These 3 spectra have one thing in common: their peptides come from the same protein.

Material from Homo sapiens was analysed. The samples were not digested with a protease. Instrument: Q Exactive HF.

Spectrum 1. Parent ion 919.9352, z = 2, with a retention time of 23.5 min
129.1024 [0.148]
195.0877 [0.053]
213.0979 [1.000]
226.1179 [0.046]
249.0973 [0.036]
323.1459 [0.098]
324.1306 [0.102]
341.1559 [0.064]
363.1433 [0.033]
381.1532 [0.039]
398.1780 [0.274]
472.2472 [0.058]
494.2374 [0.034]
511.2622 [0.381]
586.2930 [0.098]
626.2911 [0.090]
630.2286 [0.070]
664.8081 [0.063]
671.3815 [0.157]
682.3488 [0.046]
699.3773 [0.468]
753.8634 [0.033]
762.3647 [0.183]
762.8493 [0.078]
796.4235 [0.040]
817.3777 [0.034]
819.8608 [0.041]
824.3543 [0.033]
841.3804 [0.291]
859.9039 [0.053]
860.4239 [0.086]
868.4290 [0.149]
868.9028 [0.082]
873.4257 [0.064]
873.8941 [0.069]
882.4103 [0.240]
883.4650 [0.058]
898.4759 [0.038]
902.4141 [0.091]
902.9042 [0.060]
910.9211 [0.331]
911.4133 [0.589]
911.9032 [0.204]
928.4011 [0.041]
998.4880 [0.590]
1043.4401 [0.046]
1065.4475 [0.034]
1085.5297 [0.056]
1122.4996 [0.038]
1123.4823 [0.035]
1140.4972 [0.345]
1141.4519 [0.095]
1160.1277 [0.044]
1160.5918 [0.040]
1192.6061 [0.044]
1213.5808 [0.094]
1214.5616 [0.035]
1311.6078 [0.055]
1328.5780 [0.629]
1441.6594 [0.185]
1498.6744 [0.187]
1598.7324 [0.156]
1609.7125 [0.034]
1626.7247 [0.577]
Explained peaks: 213.0979 is y2 +HG, 341.1559 is y3 +Q, 398.1780 is y4 +G, 511.2622 is y5 +L, 626.2911 is y6 +D, 841.3804 is y8 +SQ, 1043.4401 is y10 +SD, 1140.4972 is y11 +P, 762.3647 is y14++ +RNL, 819.8608 is y15++ +D, 472.2472 is b4, 586.2930 is b5 +N, 699.3773 is b6 +L, 796.4235 is b7 +P, 883.4650 is b8 +S, 998.4880 is b9 +D, 1085.5297 is b10 +S, 1213.5808 is b11 +Q, 664.8081 is b12++ +D, 882.4103 is b16++, 195.0877 is y2-H2O, 323.1459 is y3-H2O, 324.1306 is y3-NH3, 381.1532 is y4-NH3, 494.2374 is y5-NH3, 824.3543 is y8-NH3, 1122.4996 is y11-H2O, 1123.4823 is y11-NH3, 753.8634 is y14-NH3++, 682.3488 is b6-NH3, 1609.7125 is b15-NH3, 873.4257 is b16-H2O++, 873.8941 is b16-NH3++, 671.3815 is a6, 910.9211 is p-H2O++, 911.4133 is p-NH3++, 630.2286 is int(PSDSQD), 911.9032 is p-NH3++ isotope
Putative peptide: SLDRNLPSDSQDLGQHG, confident, 99%

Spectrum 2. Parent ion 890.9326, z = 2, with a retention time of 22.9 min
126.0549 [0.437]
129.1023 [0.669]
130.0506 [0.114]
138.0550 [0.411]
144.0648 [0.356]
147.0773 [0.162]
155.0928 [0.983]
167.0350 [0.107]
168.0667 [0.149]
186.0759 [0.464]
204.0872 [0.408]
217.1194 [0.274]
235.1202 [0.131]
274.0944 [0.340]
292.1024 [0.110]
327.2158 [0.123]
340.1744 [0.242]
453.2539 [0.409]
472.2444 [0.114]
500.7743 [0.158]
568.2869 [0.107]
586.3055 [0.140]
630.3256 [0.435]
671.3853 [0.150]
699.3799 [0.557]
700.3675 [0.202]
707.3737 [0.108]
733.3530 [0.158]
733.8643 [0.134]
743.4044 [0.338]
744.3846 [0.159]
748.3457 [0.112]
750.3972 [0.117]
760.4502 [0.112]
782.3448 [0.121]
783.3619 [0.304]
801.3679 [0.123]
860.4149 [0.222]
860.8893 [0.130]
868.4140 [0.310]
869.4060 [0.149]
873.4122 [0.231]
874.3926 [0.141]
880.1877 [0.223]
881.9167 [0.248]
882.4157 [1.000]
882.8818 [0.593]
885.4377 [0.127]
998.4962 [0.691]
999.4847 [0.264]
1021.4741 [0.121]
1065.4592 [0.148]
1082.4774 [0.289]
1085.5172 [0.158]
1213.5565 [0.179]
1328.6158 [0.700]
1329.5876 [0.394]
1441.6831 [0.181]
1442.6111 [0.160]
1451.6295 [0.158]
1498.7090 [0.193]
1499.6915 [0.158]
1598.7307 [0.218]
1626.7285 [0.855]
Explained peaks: 155.0928 is y1 +H-[Amidated], 340.1744 is y3 +GQ, 453.2539 is y4 +L, 568.2869 is y5 +D, 783.3619 is y7 +SQ, 1082.4774 is y10 +PSD, 733.3530 is y13++ +RNL, 472.2444 is b4, 586.3055 is b5 +N, 699.3799 is b6 +L, 998.4962 is b9 +PSD, 1085.5172 is b10 +S, 1213.5565 is b11 +Q, 1328.6158 is b12 +D, 1441.6831 is b13 +L, 1498.7090 is b14 +G, 1626.7285 is b15 +Q, 1065.4592 is y10-NH3, 782.3448 is y14-NH3++, 671.3853 is a6, 881.9167 is p-H2O++, 882.4157 is p-NH3++, 733.8643 is y13++ isotope, 999.4847 is b9 isotope, 1499.6915 is b14 isotope
Putative peptide: SLDRNLPSDSQDLGQH-[Amidated], confident, 99%

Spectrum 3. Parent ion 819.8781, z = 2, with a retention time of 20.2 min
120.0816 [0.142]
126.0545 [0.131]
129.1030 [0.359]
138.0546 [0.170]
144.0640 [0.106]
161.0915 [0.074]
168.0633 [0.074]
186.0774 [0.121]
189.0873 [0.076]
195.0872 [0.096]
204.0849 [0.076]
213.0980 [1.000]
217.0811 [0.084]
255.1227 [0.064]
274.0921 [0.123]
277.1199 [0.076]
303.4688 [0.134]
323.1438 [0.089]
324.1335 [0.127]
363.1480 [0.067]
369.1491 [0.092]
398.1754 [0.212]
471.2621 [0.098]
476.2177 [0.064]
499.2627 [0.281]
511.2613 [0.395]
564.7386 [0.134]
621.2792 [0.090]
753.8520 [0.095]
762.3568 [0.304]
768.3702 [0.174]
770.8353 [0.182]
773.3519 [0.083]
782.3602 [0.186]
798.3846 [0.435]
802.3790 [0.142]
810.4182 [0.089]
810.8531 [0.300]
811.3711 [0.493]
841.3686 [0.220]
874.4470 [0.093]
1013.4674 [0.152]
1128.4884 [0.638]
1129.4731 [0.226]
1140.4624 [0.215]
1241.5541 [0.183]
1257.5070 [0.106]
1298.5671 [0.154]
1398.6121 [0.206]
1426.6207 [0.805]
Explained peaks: 213.0980 is y2 +HG, 398.1754 is y4 +GQ, 511.2613 is y5 +L, 841.3686 is y8 +SQD, 1140.4624 is y11 +PSD, 762.3568 is y14++ +RNL, 499.2627 is b4, 798.3846 is b7 +PSD, 1013.4674 is b9 +SQ, 1128.4884 is b10 +D, 564.7386 is b10++, 1241.5541 is b11 +L, 621.2792 is b11++, 1298.5671 is b12 +G, 1426.6207 is b13 +Q, 782.3602 is b14++ +H, 195.0872 is y2-H2O, 323.1438 is y3-H2O, 324.1335 is y3-NH3, 753.8520 is y14-NH3++, 369.1491 is b3-NH3, 773.3519 is b14-H2O++, 471.2621 is a4, 810.8531 is p-H2O++, 811.3711 is p-NH3++, 1129.4731 is b10 isotope
Putative peptide: DRNLPSDSQDLGQHG, confident, 99%

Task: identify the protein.
Serglycin (SRGN, P10124).

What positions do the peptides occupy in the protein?
SLDRNLPSDSQDLGQH (135-150), SLDRNLPSDSQDLGQHG (135-151), DRNLPSDSQDLGQHG (137-151).

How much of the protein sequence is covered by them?
The peptides cover 17 of the 158 residues, i.e. 11%.